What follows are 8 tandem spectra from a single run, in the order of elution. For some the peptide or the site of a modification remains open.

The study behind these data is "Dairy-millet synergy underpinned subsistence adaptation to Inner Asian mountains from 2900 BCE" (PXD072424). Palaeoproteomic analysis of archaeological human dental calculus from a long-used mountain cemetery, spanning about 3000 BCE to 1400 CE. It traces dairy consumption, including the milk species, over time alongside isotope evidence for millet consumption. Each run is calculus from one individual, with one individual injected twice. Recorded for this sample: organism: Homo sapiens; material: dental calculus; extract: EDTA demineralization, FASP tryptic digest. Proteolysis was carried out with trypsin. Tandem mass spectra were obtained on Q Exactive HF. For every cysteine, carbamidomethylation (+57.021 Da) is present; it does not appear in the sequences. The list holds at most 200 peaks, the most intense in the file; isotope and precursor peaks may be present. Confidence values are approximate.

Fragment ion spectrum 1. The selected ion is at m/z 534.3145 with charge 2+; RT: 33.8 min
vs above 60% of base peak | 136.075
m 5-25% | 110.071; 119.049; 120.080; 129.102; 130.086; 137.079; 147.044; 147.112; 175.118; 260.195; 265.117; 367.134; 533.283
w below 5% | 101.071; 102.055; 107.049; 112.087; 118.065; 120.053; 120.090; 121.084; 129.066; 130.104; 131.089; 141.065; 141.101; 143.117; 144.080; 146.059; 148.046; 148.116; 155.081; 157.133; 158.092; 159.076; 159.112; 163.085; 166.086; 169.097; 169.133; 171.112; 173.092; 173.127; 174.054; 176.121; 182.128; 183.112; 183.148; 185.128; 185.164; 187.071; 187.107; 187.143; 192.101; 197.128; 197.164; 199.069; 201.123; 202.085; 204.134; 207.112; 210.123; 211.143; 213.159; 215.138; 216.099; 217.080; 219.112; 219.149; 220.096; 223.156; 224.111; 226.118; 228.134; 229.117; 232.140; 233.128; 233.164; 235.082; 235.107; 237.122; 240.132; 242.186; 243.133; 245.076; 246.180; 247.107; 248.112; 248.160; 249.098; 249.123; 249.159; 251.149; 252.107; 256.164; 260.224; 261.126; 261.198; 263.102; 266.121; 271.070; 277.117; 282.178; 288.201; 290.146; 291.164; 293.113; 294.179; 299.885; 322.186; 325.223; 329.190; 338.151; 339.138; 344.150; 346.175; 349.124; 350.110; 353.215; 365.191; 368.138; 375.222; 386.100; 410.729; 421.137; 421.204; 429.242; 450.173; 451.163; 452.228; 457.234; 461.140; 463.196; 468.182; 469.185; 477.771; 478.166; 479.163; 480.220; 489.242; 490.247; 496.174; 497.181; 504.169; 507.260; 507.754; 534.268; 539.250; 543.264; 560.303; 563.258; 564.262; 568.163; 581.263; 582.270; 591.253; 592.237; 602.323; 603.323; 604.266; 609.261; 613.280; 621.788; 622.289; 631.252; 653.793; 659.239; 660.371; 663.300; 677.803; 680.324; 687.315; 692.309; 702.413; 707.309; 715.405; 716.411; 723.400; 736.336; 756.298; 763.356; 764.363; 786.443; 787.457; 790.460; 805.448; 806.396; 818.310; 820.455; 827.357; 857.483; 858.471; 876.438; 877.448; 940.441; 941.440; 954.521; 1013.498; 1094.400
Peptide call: LPAALIQ[Deamidated]GQR 50% or LPAALIQGQ[Deamidated]R 35%
What each peak is for the first candidate: Q immonium 101.07, R-NH3 immonium 112.09, y1-NH3 158.09, y1 175.12, y1 isotope 176.12, a2 183.15, b2 211.14, b3 282.18, a4 325.22, b4 353.22, y8 2+ 429.24, y9 2+ 477.77, y4 489.24, y5 602.32, y5 isotope 603.32, y6 715.41, y6 isotope 716.41, y7 786.44, y8 857.48, y9 954.52

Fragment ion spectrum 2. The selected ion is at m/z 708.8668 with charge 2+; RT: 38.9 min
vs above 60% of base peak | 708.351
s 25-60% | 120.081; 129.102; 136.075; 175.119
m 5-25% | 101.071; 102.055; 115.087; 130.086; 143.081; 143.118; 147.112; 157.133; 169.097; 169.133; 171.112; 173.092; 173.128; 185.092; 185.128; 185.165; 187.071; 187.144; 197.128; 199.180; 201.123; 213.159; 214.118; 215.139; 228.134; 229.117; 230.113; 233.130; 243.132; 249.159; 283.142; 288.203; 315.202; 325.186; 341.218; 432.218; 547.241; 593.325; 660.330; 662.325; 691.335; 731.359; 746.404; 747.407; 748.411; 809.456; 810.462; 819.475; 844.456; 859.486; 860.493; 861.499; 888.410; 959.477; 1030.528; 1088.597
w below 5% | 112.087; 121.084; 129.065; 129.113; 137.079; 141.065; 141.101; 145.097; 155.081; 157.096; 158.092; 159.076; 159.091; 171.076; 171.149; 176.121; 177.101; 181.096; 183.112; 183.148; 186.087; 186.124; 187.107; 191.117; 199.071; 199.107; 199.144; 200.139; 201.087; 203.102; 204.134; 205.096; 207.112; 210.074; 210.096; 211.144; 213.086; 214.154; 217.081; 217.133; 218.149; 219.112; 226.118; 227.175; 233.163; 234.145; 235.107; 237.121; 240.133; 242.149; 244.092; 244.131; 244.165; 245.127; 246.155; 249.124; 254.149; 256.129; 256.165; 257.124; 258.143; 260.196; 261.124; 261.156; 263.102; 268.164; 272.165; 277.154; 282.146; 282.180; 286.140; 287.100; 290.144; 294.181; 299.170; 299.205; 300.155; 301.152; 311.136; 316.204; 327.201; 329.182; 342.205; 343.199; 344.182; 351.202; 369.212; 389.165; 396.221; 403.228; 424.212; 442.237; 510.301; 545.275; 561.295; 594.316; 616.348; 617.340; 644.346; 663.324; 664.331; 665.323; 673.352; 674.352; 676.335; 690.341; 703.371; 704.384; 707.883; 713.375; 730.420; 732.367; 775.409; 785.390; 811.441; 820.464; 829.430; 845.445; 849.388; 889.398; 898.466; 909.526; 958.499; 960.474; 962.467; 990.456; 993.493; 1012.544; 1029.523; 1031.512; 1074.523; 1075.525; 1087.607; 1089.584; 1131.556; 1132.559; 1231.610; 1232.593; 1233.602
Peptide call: AITTAN[Deamidated]LALDAADR 98%
Modified residues: deamidation on N6
Intensity explained: 14%
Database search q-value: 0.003
Order not fixed by the main ion series: none
What each peak is: R-NH3 immonium 112.09, R immonium 129.11, a2 157.13, y1-NH3 158.09, y1 175.12, y1 isotope 176.12, b2 185.13, b3-H2O 268.16, y2 290.14, b4-H2O 369.21, y4 432.22, y5 547.24, y6 660.33, y13 2+ 673.35, y7 731.36, y7 isotope 732.37, y8 844.46, y9 959.48, y9 isotope 960.47, y10 1030.53, y11 1131.56, y11 isotope 1132.56, y12 1232.59, y12 isotope 1233.60

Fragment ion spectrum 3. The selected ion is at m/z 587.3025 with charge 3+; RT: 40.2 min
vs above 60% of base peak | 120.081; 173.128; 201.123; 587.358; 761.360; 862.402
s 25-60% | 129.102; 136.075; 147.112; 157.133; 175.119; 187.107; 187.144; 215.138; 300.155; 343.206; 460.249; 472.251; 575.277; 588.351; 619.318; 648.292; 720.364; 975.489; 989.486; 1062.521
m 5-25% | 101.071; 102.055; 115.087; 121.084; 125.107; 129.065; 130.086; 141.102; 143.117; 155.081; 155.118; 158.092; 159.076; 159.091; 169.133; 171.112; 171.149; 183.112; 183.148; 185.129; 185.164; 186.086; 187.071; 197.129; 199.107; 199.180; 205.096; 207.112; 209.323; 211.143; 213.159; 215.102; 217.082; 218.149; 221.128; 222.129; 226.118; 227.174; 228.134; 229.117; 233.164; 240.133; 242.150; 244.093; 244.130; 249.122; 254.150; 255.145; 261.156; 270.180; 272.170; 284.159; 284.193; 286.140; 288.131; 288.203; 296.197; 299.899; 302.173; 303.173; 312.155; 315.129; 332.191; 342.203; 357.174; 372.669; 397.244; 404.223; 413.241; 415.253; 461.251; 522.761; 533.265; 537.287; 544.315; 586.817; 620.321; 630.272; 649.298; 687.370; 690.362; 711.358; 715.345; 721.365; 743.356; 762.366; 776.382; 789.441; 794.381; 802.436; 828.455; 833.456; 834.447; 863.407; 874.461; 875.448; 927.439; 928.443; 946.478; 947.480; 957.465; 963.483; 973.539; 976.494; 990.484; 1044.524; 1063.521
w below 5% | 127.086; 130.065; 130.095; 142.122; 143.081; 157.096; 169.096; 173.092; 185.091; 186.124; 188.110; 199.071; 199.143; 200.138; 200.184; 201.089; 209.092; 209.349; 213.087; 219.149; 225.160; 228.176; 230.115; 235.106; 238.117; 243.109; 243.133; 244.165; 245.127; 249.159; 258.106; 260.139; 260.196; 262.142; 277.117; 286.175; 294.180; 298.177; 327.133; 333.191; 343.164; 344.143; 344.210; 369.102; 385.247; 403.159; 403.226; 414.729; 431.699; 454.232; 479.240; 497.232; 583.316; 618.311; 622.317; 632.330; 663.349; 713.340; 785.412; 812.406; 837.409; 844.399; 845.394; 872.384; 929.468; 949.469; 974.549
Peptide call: VPTPTGSATDLTFEAPR 99%
Modified residues: none
Intensity explained: 16%
Order not fixed by the main ion series: V1-P2, P4-A8
What each peak is: E immonium 102.06, F immonium 120.08, F immonium isotope 121.08, y1-NH3 158.09, a2 169.13, y1 175.12, b2 197.13, y2-NH3 255.15, a3 270.18, y2 272.17, b3 298.18, y3 343.21, y3 isotope 344.21, y4 472.25, y5 619.32, y5 isotope 620.32, b7-H2O 622.32, b8 711.36, y6 720.36, y6 isotope 721.37, b9 812.41, y7 833.46, b10 927.44, b10 isotope 928.44

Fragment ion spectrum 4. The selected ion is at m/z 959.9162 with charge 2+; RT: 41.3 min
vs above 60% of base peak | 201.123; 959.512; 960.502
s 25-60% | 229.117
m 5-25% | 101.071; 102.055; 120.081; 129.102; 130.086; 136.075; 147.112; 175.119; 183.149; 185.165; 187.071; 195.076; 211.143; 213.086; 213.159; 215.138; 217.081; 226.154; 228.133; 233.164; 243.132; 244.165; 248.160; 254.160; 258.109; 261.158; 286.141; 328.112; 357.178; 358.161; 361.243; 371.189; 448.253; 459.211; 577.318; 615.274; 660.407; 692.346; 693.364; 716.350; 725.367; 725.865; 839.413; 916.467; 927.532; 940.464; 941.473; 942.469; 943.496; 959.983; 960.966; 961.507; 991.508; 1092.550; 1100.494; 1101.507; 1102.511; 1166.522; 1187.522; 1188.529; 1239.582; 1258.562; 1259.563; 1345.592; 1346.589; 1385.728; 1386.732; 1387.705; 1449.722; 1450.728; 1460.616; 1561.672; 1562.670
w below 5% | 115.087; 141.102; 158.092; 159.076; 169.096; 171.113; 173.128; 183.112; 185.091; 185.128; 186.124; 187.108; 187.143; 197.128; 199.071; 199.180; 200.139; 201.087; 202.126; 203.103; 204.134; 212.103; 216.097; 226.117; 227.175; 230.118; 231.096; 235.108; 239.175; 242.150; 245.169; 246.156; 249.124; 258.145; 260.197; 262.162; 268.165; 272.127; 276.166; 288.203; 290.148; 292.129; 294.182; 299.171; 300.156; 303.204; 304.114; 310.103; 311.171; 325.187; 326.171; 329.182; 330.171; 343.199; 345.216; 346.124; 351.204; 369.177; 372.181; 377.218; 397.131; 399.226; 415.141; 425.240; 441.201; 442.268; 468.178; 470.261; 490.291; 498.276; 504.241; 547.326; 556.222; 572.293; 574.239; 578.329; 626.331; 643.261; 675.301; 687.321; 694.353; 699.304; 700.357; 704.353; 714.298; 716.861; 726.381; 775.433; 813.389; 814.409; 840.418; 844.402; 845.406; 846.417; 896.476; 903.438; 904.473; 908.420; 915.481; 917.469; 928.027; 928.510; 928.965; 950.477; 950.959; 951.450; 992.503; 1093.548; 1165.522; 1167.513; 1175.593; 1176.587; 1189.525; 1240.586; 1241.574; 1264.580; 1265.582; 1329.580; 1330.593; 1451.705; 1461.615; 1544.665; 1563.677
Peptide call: DIETDSASCTFDSQ[Deamidated]LTK 98%
Modified residues: deamidation on Q14
Intensity explained: 31%
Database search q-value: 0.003
Order not fixed by the main ion series: D1-I2
What each peak is: E immonium 102.06, F immonium 120.08, y1-H2O 129.10, y1-NH3 130.09, y1 147.11, a2 201.12, a2 isotope 202.13, b2 229.12, y2 248.16, internal TDS 304.11, internal ETD-H2O 328.11, a3 330.17, internal ETD 346.12, b3 358.16, y3 361.24, b4-H2O 441.20, b4 459.21, y4 490.29, b5-H2O 556.22, b5 574.24, y5 577.32, b6-H2O 643.26, y6 692.35, b7-H2O 714.30, y7 839.41, y7 isotope 840.42, y8 940.46, y8 isotope 941.47, y9 1100.49, y9 isotope 1101.51, y9 2nd isotope 1102.51, y10 1187.52, y10 isotope 1188.53, y10 2nd isotope 1189.53, y11 1258.56, y11 isotope 1259.56, y12 1345.59, y12 isotope 1346.59, y13 1460.62, y13 isotope 1461.62, y14 1561.67, y14 isotope 1562.67, y14 2nd isotope 1563.68

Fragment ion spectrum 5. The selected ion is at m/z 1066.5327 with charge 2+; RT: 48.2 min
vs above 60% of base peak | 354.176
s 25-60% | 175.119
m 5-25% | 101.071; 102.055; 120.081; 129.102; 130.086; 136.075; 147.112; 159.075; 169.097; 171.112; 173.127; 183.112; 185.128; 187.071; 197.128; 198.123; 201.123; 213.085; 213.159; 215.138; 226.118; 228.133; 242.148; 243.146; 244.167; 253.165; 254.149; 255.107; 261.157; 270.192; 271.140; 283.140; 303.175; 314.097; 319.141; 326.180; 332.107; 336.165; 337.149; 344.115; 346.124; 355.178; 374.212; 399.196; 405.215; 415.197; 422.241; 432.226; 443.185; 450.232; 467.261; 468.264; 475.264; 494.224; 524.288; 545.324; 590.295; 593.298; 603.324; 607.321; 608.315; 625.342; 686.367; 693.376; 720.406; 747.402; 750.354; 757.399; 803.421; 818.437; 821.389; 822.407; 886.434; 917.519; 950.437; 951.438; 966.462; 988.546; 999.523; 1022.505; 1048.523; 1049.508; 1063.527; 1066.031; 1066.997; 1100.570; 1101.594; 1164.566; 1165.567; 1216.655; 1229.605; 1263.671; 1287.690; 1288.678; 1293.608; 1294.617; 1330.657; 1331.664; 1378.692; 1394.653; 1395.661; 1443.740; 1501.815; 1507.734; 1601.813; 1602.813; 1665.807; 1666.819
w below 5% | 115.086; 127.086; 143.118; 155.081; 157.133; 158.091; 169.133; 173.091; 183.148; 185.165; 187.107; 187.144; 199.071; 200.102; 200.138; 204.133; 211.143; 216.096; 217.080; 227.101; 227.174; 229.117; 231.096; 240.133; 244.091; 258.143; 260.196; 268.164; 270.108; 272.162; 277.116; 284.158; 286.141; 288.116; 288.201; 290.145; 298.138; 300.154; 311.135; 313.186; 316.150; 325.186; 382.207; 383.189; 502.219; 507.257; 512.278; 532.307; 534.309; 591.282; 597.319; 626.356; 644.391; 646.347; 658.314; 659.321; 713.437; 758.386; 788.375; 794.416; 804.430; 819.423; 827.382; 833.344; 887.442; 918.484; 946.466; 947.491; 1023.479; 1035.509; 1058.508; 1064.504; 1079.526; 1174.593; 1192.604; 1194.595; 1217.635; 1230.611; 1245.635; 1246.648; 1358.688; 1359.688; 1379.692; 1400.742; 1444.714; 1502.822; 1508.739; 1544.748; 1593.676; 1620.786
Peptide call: GETEDVTIADLAVATNSGQIK 90%
Modified residues: none
Intensity explained: 12%
Order not fixed by the main ion series: G1-E2, E4-V6, T7-I8, D10-L11, S17-Q19
What each peak is: Q immonium 101.07, E immonium 102.06, y1-H2O 129.10, y1-NH3 130.09, y1 147.11, a2 159.08, b2 187.07, y2 260.20, b3-H2O 270.11, b3 288.12, y5 532.31, y6 646.35, y7 747.40, y8 818.44, b8-H2O 827.38, y9 917.52, y10 988.55, y12 1216.66, y13 1287.69, y15 1501.82, y15 isotope 1502.82

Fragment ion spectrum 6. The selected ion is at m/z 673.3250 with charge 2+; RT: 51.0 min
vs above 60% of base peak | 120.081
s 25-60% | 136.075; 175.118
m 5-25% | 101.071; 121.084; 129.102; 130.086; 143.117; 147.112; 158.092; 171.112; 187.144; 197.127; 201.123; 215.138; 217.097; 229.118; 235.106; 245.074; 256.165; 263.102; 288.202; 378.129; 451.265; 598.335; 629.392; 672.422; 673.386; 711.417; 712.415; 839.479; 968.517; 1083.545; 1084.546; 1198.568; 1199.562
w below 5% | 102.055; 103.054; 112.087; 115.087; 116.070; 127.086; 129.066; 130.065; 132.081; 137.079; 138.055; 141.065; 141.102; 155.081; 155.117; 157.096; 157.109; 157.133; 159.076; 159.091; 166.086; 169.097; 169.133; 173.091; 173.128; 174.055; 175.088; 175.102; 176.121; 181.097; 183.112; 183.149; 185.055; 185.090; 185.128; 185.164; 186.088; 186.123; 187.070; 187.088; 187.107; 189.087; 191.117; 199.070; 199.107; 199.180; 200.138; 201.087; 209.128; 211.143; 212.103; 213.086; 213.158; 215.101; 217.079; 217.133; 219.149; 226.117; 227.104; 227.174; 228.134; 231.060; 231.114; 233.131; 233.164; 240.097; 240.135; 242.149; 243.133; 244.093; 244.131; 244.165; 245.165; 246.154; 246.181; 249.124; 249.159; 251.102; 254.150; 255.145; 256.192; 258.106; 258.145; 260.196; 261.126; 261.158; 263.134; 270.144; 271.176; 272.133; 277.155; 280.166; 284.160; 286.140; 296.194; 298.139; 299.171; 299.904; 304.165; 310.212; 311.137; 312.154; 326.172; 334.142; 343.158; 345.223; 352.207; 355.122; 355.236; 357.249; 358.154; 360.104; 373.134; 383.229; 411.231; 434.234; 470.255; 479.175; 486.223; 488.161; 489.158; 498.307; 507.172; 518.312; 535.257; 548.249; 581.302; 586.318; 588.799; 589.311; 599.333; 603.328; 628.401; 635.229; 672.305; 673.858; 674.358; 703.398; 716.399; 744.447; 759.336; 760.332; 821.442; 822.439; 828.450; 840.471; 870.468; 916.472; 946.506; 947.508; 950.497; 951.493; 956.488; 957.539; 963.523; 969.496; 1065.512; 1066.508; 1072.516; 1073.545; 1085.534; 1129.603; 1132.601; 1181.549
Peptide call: FDDQ[Deamidated]QLFYLR 99%
Modified residues: deamidation on Q4
Intensity explained: 46%
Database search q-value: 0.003
Order not fixed by the main ion series: none
What each peak is: Q immonium 101.07, R-NH3 immonium 112.09, F immonium 120.08, F immonium isotope 121.08, Y immonium 136.08, Y immonium isotope 137.08, y1-H2O 157.11, y1-NH3 158.09, y1 175.12, y1 isotope 176.12, internal DD 231.06, internal LF-CO 233.16, a2 235.11, internal QL 242.15, internal YL-CO 249.16, internal Q[Deamidated]Q 258.11, internal LF 261.16, b2 263.10, y2-NH3 271.18, internal YL 277.16, y2 288.20, internal FY 311.14, internal DDQ[Deamidated] 360.10, internal DQ[Deamidated]Q 373.13, b3 378.13, y3-NH3 434.23, y3 451.27, a4 479.18, internal DDQ[Deamidated]Q 488.16, b4-H2O 489.16, b4 507.17, y4-NH3 581.30, y4 598.34, b5 635.23, y5 711.42, y5 isotope 712.42, y6 839.48, y7 968.52, y8-NH3 1066.51, y8 1083.55, y8 isotope 1084.55, y9-NH3 1181.55, y9 1198.57, y9 isotope 1199.56

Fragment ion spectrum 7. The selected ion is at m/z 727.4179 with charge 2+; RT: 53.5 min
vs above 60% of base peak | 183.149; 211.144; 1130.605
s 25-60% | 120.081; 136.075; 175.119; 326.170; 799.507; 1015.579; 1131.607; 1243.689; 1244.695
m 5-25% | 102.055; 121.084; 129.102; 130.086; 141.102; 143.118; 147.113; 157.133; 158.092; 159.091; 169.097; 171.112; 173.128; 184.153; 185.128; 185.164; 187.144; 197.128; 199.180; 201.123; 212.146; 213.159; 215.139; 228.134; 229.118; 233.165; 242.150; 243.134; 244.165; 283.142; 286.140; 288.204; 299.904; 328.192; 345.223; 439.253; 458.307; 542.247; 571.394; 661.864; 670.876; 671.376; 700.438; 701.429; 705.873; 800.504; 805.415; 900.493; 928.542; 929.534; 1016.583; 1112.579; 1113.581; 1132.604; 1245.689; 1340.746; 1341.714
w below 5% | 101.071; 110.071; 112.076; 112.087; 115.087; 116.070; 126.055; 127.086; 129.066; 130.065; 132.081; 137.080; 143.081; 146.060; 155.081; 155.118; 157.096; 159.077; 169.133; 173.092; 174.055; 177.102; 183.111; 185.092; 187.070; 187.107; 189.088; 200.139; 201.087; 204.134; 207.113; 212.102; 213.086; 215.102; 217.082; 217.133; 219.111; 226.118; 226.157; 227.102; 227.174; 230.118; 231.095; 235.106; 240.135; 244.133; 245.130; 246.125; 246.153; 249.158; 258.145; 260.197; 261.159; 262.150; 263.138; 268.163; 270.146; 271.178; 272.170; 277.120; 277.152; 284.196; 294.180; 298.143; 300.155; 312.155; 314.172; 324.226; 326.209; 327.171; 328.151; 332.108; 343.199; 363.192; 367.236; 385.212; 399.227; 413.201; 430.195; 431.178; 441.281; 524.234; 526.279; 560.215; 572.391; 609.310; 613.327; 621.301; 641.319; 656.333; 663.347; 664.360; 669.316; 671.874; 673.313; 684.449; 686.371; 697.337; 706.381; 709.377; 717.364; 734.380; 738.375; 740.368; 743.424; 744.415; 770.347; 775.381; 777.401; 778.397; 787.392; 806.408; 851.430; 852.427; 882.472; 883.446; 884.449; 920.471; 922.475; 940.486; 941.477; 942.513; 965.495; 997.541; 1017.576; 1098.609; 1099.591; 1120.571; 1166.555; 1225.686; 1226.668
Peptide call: LPLN[Deamidated]SEVEILGIR 99%
Modified residues: deamidation on N4
Intensity explained: 59%
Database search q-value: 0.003
Order not fixed by the main ion series: none
What each peak is: E immonium 102.06, R-NH3 immonium 112.09, internal LG-CO 143.12, y1-NH3 158.09, internal LG 171.11, y1 175.12, a2 183.15, a2 isotope 184.15, internal SE-CO 189.09, internal IL-CO 199.18, internal LN[Deamidated]-CO 201.12, b2 211.14, b2 isotope 212.15, internal EI-CO 215.14, internal SE 217.08, internal IL 227.17, internal LN[Deamidated] 229.12, internal EI 243.13, y2-NH3 271.18, internal ILG 284.20, y2 288.20, b3 324.23, internal PLN[Deamidated] 326.17, internal PLN[Deamidated] isotope 327.17, y3-NH3 328.19, internal N[Deamidated]SE 332.11, y3 345.22, internal PLN[Deamidated]S 413.20, internal N[Deamidated]SEV 431.18, b4 439.25, y4-NH3 441.28, y4 458.31, b5 526.28, internal PLN[Deamidated]SE 542.25, y5 571.39, internal PLN[Deamidated]SEV 641.32, y12-H2O 2+ 661.86, y12 2+ 670.88, y12 2+ isotope 671.38, y12 2+ 2nd isotope 671.87, y6 700.44, y7 799.51, y7 isotope 800.50, b8 883.45, b8 isotope 884.45, y8 928.54, y9 1015.58, y9 isotope 1016.58, y10-H2O 1112.58, y10-NH3 1113.58, y10 1130.61, y10 isotope 1131.61, y10 2nd isotope 1132.60, y11-H2O 1225.69, y11-NH3 1226.67, y11 1243.69, y11 isotope 1244.70, y11 2nd isotope 1245.69, y12 1340.75

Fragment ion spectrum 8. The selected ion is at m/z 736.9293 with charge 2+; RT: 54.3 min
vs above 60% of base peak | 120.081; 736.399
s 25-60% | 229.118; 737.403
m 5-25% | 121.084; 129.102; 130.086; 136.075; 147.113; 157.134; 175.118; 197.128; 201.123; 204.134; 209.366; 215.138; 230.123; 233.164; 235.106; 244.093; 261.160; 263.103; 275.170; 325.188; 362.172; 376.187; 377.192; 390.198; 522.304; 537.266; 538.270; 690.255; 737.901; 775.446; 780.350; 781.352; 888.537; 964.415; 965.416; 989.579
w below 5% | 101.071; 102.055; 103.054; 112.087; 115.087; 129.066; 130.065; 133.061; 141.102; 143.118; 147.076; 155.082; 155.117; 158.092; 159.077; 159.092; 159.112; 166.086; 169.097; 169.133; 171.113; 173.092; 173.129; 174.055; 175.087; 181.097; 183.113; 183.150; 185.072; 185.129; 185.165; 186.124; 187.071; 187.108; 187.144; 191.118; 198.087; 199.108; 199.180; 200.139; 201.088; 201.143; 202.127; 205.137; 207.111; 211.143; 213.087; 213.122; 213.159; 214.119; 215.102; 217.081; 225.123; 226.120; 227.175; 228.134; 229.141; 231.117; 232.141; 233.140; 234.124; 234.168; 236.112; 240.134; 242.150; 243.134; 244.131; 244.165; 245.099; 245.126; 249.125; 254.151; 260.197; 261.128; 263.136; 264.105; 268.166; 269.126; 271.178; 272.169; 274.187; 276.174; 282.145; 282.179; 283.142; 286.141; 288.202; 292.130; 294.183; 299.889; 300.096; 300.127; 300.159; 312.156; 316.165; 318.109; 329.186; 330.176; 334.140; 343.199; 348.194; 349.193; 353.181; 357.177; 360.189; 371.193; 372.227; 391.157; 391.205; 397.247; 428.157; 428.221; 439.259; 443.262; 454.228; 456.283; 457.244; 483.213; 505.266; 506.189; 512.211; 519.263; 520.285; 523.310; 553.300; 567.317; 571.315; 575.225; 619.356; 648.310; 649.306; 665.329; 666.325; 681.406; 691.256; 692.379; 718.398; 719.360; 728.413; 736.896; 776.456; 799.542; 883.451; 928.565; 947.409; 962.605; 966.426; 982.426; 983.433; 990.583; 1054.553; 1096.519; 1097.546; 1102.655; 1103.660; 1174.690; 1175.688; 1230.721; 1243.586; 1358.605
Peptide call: ELGALTIGVVTRPF 98%
Modified residues: none
Intensity explained: 23%
Order not fixed by the main ion series: E1-L2, G8-V9, T11-R12
What each peak is: a1 102.06, R-NH3 immonium 112.09, F immonium 120.08, F immonium isotope 121.08, y1 166.09, a2 215.14, b2-H2O 225.12, internal LGA 242.15, b2 243.13, y2-H2O 245.13, y2 263.14, b3-H2O 282.15, b3 300.16, a4 343.20, b4-H2O 353.18, b4 371.19, y4 520.29, b6-H2O 567.32, y5 619.36, prec-NH3 2+ 728.41, y7 775.45, y7 isotope 776.46, y8 888.54, y9 989.58, y9 isotope 990.58, y10 1102.66, y10 isotope 1103.66, y12 1230.72